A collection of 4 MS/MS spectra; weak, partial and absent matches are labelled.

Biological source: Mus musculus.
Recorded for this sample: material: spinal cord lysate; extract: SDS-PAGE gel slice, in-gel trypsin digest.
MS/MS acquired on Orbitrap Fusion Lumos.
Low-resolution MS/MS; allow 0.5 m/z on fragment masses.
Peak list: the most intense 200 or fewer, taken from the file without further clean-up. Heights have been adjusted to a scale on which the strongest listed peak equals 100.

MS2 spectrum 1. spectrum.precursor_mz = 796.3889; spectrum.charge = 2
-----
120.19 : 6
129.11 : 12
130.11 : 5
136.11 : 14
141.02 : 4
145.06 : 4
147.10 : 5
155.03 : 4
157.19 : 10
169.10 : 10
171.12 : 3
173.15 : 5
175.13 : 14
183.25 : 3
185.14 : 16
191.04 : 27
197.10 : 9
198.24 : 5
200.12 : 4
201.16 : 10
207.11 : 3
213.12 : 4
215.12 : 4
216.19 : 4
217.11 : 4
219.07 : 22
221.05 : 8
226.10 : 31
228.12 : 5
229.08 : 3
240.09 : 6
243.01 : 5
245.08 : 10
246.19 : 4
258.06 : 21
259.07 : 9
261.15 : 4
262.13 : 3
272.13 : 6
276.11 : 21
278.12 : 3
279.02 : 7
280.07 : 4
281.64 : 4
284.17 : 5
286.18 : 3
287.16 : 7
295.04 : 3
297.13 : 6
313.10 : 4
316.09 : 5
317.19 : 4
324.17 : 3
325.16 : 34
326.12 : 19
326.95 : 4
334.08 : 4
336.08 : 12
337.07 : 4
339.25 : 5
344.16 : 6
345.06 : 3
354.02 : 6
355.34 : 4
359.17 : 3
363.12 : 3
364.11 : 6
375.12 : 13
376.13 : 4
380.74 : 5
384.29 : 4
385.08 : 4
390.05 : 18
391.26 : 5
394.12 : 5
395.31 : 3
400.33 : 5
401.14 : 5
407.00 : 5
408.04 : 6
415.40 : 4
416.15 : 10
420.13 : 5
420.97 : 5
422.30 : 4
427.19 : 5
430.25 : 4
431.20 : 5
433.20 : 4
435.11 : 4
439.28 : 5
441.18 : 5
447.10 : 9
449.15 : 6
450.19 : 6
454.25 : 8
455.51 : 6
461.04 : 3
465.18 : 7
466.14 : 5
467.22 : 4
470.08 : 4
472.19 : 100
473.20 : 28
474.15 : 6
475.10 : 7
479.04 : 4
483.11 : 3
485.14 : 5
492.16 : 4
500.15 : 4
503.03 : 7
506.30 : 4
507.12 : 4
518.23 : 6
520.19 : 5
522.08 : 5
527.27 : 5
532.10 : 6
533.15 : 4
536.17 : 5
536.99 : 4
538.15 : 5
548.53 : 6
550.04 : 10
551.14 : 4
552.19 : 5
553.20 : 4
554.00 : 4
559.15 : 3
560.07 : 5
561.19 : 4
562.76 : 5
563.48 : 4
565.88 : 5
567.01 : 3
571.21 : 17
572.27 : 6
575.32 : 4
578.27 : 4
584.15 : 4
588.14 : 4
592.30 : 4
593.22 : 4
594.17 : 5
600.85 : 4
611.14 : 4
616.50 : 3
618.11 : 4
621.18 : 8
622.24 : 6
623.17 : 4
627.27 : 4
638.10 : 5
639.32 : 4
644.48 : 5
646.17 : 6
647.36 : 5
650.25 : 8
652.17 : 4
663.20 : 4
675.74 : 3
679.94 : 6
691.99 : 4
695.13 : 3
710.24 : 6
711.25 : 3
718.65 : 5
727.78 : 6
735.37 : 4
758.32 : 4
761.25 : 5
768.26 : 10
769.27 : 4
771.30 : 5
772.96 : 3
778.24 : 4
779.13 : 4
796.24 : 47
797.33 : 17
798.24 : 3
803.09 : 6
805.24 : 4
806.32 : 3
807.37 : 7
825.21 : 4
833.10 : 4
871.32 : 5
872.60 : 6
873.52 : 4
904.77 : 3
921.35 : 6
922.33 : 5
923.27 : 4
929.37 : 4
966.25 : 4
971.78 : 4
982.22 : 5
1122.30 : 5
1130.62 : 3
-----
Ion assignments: none made
Call: no peptide assigned

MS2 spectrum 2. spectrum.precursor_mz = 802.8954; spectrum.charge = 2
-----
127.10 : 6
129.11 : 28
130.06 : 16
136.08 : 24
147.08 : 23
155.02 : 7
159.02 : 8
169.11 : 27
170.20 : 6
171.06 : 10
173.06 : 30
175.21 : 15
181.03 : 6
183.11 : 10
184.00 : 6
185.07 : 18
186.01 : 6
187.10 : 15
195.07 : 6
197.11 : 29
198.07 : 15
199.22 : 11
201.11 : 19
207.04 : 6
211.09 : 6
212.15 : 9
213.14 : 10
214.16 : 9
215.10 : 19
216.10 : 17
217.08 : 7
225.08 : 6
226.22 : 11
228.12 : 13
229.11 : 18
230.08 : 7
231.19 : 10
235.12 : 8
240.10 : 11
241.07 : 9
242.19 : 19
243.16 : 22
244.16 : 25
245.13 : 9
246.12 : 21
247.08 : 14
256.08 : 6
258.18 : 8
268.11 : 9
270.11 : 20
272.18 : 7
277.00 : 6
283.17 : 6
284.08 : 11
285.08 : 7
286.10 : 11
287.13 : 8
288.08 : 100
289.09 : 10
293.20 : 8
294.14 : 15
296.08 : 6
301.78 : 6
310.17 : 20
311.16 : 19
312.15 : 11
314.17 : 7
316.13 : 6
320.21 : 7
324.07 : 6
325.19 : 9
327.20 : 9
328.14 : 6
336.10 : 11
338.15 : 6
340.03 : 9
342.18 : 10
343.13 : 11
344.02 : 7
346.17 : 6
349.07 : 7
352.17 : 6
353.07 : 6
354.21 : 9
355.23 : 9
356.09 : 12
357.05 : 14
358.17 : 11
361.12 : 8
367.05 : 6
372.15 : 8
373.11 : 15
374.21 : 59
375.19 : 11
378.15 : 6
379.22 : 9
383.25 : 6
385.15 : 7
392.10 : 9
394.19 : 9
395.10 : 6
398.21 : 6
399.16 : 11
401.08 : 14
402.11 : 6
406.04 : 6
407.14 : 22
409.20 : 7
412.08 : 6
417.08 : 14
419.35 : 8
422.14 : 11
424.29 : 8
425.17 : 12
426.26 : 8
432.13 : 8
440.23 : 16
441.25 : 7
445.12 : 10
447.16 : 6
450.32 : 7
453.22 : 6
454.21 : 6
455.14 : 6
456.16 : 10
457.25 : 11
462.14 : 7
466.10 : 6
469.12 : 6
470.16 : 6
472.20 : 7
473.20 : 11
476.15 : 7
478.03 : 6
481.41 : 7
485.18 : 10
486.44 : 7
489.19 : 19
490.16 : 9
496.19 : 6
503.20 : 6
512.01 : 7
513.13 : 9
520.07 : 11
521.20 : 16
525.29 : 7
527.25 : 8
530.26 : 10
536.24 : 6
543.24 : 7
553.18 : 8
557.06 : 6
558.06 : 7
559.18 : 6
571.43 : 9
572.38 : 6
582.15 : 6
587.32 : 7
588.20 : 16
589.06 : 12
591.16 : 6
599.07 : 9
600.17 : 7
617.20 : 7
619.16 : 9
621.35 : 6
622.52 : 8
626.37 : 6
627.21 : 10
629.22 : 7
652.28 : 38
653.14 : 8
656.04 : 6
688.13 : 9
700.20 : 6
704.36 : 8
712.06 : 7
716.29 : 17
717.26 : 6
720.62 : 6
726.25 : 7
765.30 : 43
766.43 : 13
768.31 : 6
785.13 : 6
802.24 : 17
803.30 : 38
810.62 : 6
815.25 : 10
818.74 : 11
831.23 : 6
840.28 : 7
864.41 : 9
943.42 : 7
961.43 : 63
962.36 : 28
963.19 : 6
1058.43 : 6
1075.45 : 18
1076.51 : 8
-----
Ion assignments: none made
Call: no confident match

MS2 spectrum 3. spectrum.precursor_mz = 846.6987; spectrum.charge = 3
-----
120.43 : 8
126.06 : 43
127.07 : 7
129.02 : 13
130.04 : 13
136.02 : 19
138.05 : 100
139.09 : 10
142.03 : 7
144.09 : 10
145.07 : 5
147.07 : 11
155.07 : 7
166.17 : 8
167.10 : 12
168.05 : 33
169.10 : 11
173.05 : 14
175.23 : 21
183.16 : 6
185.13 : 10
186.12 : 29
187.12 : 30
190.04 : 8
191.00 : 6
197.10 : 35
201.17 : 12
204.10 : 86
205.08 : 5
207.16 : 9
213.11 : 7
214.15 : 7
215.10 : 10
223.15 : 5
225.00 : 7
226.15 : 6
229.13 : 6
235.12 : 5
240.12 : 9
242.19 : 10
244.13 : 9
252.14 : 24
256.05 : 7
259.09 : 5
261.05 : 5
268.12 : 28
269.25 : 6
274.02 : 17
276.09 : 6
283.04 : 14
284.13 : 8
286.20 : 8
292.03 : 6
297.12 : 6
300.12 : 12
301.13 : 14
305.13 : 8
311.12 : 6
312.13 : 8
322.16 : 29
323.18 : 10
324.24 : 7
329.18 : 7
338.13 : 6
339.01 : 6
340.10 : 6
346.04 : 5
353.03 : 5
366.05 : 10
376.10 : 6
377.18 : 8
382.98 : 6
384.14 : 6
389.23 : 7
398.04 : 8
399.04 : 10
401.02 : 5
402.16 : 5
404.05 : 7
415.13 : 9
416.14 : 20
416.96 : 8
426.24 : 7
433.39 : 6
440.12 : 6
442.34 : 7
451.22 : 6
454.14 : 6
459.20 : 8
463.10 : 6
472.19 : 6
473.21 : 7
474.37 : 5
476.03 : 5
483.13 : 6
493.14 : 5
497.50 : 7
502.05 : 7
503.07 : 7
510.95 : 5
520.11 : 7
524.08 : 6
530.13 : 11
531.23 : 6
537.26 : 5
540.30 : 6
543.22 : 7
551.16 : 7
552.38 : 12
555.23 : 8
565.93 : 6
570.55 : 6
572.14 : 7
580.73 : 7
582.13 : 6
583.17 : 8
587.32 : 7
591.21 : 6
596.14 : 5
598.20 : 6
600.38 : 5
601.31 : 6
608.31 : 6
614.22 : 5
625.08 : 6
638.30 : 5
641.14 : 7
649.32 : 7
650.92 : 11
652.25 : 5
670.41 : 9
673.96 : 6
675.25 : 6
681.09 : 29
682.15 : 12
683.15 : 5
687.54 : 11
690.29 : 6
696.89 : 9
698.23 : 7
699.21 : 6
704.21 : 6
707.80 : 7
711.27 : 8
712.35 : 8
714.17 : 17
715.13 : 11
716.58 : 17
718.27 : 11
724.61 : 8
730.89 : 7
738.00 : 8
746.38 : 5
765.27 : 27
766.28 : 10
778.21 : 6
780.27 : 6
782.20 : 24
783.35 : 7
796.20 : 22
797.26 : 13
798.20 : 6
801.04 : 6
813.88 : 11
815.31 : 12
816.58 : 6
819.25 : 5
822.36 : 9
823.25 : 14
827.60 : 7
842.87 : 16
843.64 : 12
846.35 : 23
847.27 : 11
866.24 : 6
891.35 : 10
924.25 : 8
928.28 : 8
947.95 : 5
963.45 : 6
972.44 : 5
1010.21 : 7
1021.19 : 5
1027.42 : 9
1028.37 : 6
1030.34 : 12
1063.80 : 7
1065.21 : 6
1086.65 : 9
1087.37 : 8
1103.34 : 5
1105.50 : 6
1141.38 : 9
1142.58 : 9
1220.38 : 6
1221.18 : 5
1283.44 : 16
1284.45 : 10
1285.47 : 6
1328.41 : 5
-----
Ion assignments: 175.23 y1 +R, 322.16 y2 +F, 451.22 y3 +E, 552.38 y4 +T, 681.09 y5 +E, 796.20 y6 +D, 924.25 y7 +K, 1027.42 y8 +C, 1141.38 y9 +N, 765.27 y13++, 822.36 y14++ +N, 215.10 b2 +LT, 286.20 b3 +A, 1105.50 b9, 197.10 b2-H2O, 268.12 b3-H2O, 1087.37 b9-H2O, 187.12 a2, 682.15 y5 isotope, 797.26 y6 isotope, 1028.37 y8 isotope
Call: LTALDY[+79.9663]HNPSGFNCKDETEFR picked at isotope +1, probability 80%; else LT[+79.9663]ALDYHNPSGFNCKDETEFR picked at isotope +1, probability 10%; else LTALDYHNPS[+79.9663]GFNCKDETEFR picked at isotope +1, probability 5%
The site of the modification is ambiguous.

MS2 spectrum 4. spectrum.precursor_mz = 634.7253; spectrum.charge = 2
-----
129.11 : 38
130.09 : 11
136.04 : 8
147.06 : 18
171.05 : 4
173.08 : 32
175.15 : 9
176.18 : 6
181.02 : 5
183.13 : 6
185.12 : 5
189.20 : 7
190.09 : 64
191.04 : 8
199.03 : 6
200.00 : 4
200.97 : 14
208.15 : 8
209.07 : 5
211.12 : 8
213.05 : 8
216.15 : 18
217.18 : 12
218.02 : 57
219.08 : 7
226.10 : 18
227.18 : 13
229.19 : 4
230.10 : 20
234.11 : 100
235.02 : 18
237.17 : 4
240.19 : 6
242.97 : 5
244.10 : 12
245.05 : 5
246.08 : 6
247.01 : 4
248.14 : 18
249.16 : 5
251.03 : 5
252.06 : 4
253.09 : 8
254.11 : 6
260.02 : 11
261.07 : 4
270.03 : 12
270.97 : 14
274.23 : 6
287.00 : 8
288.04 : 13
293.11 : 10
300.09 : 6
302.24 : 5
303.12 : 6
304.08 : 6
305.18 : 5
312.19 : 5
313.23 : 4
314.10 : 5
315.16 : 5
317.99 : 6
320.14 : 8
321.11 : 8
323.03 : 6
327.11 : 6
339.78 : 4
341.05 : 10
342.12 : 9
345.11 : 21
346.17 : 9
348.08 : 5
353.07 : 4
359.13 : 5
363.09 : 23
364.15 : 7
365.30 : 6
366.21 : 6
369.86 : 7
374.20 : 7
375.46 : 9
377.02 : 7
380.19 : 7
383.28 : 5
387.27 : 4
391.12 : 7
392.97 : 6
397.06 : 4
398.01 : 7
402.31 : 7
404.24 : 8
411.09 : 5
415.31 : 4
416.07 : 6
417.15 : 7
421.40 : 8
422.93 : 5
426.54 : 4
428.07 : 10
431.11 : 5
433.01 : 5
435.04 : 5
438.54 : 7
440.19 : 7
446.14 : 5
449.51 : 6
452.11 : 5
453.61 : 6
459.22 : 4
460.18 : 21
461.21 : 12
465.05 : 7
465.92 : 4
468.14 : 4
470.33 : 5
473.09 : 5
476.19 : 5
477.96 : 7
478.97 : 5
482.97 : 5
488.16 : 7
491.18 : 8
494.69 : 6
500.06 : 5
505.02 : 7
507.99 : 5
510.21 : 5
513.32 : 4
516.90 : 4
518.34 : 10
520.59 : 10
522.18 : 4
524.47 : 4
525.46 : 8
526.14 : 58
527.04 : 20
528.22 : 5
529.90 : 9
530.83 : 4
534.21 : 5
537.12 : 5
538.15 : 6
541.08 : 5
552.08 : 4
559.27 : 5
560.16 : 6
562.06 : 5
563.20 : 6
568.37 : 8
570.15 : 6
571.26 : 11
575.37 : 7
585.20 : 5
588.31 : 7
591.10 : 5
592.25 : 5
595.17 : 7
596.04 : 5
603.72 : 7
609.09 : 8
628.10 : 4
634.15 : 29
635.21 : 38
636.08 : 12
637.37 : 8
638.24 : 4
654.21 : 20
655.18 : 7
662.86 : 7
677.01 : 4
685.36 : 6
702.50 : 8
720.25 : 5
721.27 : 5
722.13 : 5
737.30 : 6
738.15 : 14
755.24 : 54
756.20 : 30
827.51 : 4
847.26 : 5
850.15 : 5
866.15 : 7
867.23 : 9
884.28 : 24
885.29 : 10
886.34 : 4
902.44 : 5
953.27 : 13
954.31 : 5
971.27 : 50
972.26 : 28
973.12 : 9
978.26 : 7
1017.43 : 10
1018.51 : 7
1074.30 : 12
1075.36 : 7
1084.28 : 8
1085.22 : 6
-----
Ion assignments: 147.06 y1 +K, 234.11 y2 +S, 363.09 y3 +E, 526.14 y4 +Y, 654.21 y5 +Q, 755.24 y6 +T, 884.28 y7 +E, 218.02 b2 +NC, 129.11 y1-H2O, 345.11 y3-H2O, 737.30 y6-H2O, 953.27 y8-H3PO4, 200.97 b2-NH3, 287.00 b3-H3PO4, 416.07 b4-H3PO4, 190.09 a2, 136.04 imm Y, 364.15 y3 isotope, 527.04 y4 isotope, 655.18 y5 isotope, 756.20 y6 isotope, 885.29 y7 isotope, 954.31 y8-H3PO4 isotope
Call: NCS[+79.9663]ETQYESK, probability 99%